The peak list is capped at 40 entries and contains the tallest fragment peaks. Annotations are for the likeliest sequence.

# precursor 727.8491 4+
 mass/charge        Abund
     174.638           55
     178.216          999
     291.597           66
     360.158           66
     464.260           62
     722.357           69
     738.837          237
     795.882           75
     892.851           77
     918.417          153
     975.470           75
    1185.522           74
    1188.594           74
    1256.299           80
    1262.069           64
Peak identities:
360.158: int LDM
738.837: y11++
918.417: y14++
1185.522: y9
1188.594: b11
Putative peptide: SGTTWVSQILDMIYQGGDLEK(+114.04)C(+57.02)HR (about even, 60%)
Precursor neutral mass: 2907.367 Da

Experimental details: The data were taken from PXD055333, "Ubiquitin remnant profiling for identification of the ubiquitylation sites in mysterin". Sample source (organism): Homo sapiens. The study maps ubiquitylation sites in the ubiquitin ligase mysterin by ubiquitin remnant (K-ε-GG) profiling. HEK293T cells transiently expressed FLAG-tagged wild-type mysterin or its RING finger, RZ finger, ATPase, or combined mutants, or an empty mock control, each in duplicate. Experimental condition: strain: HEK293T; material: cells; genotype: mysterin RING finger and RZ finger mutant (H4014N/H4509A) overexpression; extract: K-ε-GG ubiquitin remnant peptide enrichment. For digestion, trypsin was used. The spectra come from Orbitrap Fusion Lumos, and fragmentation was by HCD.